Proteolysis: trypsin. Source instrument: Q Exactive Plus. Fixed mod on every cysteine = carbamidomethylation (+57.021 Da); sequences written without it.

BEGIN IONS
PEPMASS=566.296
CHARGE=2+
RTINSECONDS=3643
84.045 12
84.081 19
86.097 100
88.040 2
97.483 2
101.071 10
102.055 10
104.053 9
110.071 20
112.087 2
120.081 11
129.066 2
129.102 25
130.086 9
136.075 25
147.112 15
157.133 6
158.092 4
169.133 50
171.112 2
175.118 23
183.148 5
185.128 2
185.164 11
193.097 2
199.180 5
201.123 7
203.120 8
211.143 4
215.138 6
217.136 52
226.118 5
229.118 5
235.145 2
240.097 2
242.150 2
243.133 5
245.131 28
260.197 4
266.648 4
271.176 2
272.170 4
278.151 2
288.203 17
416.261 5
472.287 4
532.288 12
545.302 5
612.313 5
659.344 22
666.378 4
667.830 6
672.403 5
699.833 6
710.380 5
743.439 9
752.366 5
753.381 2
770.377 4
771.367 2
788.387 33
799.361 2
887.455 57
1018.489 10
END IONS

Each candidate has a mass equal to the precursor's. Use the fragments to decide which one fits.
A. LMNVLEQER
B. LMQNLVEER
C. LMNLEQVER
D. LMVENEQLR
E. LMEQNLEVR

LMVENEQLR (D). Compare the matched b and y ions: 4 for A, 4 for B, 4 for C, 9 for D and 4 for E.

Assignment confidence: 0.99
Ions assigned:
ion	m/z
imm. E-18	84.045
imm. L/I	86.097
imm. Q	101.071
imm. E	102.055
imm. M	104.053
imm. R-17	112.087
y1-17	158.092
y1	175.118
internal VE-28	201.123
a2	217.136
internal VE	229.118
internal QL	242.150
b2	245.131
y2-17	271.176
y2	288.203
y3	416.261
y4	545.302
y5	659.344
y6-18	770.377
y6-17	771.367
y6	788.387
y7	887.455
y8	1018.489